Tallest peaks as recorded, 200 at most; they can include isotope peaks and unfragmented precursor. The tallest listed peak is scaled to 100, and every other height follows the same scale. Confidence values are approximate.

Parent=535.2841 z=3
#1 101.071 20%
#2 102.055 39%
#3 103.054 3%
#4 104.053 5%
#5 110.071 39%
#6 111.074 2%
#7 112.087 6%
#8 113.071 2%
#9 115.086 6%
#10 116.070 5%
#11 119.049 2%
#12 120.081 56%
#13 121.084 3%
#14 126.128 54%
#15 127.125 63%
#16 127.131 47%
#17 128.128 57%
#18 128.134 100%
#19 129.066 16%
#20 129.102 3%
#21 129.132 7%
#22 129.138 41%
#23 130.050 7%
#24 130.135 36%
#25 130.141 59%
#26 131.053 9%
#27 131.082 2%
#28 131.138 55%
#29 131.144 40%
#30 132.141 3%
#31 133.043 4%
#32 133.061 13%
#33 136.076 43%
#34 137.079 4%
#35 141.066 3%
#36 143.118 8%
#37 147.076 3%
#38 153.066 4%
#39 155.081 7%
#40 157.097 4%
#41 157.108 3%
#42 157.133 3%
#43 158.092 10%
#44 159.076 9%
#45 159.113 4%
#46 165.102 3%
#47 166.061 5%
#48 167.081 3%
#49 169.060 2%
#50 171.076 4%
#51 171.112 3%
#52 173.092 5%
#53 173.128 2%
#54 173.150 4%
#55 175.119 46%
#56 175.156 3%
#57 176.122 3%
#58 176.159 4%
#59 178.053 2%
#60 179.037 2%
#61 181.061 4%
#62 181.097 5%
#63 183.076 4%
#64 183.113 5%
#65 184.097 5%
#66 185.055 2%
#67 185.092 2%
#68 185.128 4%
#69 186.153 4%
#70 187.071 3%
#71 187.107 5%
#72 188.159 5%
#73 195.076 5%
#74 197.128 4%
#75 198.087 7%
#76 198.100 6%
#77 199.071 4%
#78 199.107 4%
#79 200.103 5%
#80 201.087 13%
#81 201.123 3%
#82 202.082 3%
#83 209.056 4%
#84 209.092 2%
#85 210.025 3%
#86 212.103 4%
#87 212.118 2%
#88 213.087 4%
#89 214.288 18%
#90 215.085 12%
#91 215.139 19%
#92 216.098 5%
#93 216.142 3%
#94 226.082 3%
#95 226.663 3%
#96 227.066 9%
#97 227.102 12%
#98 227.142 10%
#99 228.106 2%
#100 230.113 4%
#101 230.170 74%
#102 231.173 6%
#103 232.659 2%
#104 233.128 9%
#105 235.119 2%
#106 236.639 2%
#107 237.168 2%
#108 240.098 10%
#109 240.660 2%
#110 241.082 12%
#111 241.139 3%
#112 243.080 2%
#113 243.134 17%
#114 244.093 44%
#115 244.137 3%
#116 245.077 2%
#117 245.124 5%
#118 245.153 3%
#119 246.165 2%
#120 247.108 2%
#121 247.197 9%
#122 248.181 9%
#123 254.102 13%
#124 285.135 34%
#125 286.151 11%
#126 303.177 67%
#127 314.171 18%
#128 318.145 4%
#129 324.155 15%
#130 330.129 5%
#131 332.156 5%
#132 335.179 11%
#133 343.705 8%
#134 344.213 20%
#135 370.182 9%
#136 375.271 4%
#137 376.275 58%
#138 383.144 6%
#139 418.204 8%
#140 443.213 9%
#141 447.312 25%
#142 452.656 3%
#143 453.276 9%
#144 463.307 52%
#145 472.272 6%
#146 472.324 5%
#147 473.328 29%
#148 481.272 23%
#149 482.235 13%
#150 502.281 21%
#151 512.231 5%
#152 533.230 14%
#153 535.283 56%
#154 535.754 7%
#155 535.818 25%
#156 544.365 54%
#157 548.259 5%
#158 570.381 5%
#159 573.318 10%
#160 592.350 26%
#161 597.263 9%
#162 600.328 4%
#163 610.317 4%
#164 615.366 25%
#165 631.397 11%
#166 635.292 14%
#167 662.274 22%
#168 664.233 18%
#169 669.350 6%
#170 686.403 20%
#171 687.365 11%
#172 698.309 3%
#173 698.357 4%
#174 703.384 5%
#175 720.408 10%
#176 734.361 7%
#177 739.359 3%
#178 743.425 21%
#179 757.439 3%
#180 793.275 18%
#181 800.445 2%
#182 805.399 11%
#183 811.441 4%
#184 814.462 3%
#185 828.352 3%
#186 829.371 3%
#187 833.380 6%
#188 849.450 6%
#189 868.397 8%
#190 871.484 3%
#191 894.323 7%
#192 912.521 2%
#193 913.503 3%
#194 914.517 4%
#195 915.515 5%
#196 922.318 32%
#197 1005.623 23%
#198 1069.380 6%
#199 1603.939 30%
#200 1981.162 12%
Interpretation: LEAELAQEQESK(tmt) (90%)
Formula: C65[13C]4H115N16[15N]O26
Intensity explained: 39%
Backbone bonds with an ion: 8 of 11
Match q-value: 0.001
From protein: Serine/threonine-protein kinase MRCK gamma (CDC42BPG, Q6DT37)
Residues: 652-663
Taxon: Homo sapiens
Neutral mass: 1602.830 Da
Order not shown by the fragments: L1-E2, L5-Q7
Peak identities: 101.071 immonium Q; 102.055 immonium E; 126.128 tag reporter; 127.125 tag reporter; 127.131 tag reporter; 128.128 tag reporter; 128.134 tag reporter; 129.132 tag reporter; 129.138 tag reporter; 130.135 tag reporter; 130.141 tag reporter; 131.138 tag reporter; 131.144 tag reporter; 132.141 tag reporter isotope; 215.139 a2; 216.142 a2 isotope; 230.170 cleaved tag; 231.173 cleaved tag isotope; 243.134 b2; 244.137 b2 isotope; 314.171 b3; 376.275 y1; 443.213 b4; 463.307 y2; 535.283 precursor+++; 592.350 y3; 703.384 y4-NH3; 720.408 y4; 849.450 y5

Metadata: The sample was prepared from Homo sapiens. Sample details: material: esophageal biopsy; multiplexed: Barrett's esophagus, paired adjacent normal and non-Barrett's control biopsies. Proteins were subjected to digestion with trypsin. MS/MS acquired on Q Exactive HF-X. These are deconvoluted peaks, so an ion of higher charge, the precursor included, can appear at its 1+ m/z.